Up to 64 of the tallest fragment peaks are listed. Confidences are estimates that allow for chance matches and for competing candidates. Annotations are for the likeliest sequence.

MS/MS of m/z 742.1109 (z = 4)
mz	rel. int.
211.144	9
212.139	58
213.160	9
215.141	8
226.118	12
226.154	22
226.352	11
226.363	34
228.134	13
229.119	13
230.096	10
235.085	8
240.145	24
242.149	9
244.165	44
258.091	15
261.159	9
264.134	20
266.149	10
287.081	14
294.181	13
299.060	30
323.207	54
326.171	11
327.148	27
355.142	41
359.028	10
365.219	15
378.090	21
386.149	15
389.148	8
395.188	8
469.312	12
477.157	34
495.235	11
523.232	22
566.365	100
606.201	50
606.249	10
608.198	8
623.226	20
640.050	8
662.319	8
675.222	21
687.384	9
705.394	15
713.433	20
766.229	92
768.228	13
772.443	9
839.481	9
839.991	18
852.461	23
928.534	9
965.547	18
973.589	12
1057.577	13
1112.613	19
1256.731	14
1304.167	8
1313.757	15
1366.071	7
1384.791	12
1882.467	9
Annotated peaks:
- y2, 244.17
- y4, 469.31
- y5, 566.37
- y6, 713.43
- y8, 973.59
- y11, 1256.73
- y12, 1313.76
- y13, 1384.79
- y16++, 839.48
- b2, 378.09
- b3, 477.16
- b4, 606.20
- b5, 766.23
- y2-H2O, 226.15
- int AGP, 226.12
- int VAG, 228.13
- int PAP, 266.15
- int PPV, 294.18
- int PPK, 323.21
- int C(+57.02)PP, 355.14
- int APPV, 365.22
- int C(+57.02)VE, 389.15
- int PPC(+57.02)PA, 523.23
Ranking: {"(+57.02)-C(+57.02)C(+57.02)VEC(+57.02)PPC(+57.02)PAPPVAGPSVFLFPPKPK": "90%"}
Modifications: carbamidomethylation on the N-terminus, carbamidomethylation on C1, carbamidomethylation on C2, carbamidomethylation on C5 and carbamidomethylation on C8
Mass error: -0.5 ppm
Cleavages seen: 13 of 25
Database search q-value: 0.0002
Taxon: Homo sapiens
Stretches of unproven order: C1-C2, P6-A10, P11-V13, P16-V18, F19-L20, P23-K24, P25-K26

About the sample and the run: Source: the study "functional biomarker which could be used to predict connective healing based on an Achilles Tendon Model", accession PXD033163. Species sampled: Homo sapiens. Sample conditions: material: Achilles tendon biopsy; clinical group: acute Achilles tendon rupture; method: C18 nanoLC, Q Exactive HF, data-dependent HCD. Digestion protease: trypsin. Peptide fragmentation: HCD.